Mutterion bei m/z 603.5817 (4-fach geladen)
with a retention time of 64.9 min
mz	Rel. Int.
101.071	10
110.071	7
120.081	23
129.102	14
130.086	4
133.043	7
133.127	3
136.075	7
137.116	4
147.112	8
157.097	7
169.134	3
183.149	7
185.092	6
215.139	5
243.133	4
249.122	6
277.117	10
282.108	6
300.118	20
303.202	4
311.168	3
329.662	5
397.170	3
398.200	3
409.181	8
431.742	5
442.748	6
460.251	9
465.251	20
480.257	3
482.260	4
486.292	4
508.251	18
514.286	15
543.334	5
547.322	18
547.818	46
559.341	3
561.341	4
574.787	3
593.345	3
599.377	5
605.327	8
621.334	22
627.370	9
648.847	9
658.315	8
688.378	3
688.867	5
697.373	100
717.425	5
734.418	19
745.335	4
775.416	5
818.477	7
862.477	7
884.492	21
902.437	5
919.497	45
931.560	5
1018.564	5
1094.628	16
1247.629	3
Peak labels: 147.112 (y(1) +K), 303.202 (y(3) +GV), 884.492 (y(8)), 442.748 (y(8)++), 1094.628 (y(10) +PL), 547.818 (y(10)++), 605.327 (y(11)++ +D), 648.847 (y(12)++ +S), 697.373 (y(13)++ +P), 465.251 (y(13)+++), 775.416 (y(15)++ +GV), 409.181 (b(4)), 508.251 (b(5) +V), 621.334 (b(6) +L), 311.168 (b(6)++), 734.418 (b(7) +L), 862.477 (b(8) +Q), 431.742 (b(8)++), 919.497 (b(9) +G), 460.251 (b(9)++), 1018.564 (b(10) +V), 129.102 (y(1)-H2O), 130.086 (y(1)-NH3), 480.257 (a(5)), 157.097 (internal GV), 185.092 (internal PS), 282.108 (internal PSD-H2O), 300.118 (internal PSD), 397.170 (internal PSDP), 101.071 (imm. Q), 110.071 (imm. H)
Possible peptides: {"DGVHVLLQGVPSDPLPARQEGVK": 0.99}
Theoretical neutral mass: 2410.2969 Da
Bonds covered: 13 of 22
Order taken from the database: D1-H4, P14-L15, P16-E20, G21-V22

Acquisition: The sample is from Homo sapiens. Sample conditions: extract: whole proteome; method: triplex SILAC (light/medium/heavy), basic reversed-phase fractionation, Q Exactive; silac mix: light lenalidomide 1 uM, medium lenalidomide 10 uM, heavy DMSO; fraction: 12. The peptides come from proteins digested with trypsin. The method of fragmentation was HCD.